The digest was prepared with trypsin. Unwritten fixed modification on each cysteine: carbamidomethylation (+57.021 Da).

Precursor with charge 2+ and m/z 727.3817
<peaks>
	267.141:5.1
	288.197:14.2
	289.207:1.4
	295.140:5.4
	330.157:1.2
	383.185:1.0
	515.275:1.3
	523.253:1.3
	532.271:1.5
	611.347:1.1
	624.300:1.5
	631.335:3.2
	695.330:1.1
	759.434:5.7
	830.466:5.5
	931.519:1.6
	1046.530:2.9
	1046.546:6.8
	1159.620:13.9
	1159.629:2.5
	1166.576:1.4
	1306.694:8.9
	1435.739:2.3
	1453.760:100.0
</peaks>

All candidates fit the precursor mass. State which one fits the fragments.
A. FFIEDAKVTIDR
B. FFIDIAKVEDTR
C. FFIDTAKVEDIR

Candidate C.

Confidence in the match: 99%
Peak annotations: y2 +IR (288.20), y4 +ED (532.27), y5 +V (631.34), y6 +K (759.43), y7 +A (830.47), y8 +T (931.52), y9 +D (1046.55), y10 +I (1159.63), y11 +F (1306.69), b2 +FF (295.14), b4 +ID (523.25), b5 +T (624.30), b6 +A (695.33), b10 (1166.58), precursor (1453.76)